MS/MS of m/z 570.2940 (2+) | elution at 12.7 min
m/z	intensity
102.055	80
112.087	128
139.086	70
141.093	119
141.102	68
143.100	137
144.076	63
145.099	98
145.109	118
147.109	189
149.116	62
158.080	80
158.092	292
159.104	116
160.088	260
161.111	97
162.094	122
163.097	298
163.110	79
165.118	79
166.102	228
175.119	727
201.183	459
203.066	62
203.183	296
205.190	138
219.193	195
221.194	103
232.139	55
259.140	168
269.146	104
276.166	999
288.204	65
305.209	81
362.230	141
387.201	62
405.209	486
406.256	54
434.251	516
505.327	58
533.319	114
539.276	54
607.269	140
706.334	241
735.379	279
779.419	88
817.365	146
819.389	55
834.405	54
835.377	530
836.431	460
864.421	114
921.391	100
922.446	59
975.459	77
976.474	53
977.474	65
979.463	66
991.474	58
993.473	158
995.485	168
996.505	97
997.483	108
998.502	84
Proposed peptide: (+304.21)-EVSDETR (0.95)
Modifications: an iTRAQ 8-plex tag on the N-terminus
Matched intensity: 46%
Bonds covered: 5 of 6
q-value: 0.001
Neutral mass: 1138.573 Da
Interpreted peaks: y2 = 276.166 | y1 = 175.119 | b1 = 434.251 | y3 = 405.209 | a5 = 836.431 | y1-NH3 = 158.092 | b4 = 735.379 | y6 = 706.334 | y2-NH3 = 259.140 | y5 = 607.269 | Imm-R-NH3 = 112.087 | b5 = 864.421 | b2 = 533.319 | cleaved tag = 305.209 | Imm-E = 102.055 | y3-H2O = 387.201 | a2 = 505.327 | a1 = 406.256

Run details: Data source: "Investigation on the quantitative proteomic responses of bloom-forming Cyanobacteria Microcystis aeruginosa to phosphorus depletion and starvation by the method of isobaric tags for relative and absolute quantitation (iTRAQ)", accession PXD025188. The sample material stems from Microcystis aeruginosa. The sample: strain: FACHB-905; material: cells; medium: BG-11 with varied phosphorus; time: 7 days; mixed conditions: phosphorus 5.4 mg/L (2 replicates), 0.054 mg/L (3 replicates), 0 mg/L (3 replicates); fraction: SCX fraction 6. The digestion used trypsin. MS instrument: Q Exactive HF | fragmentation: HCD.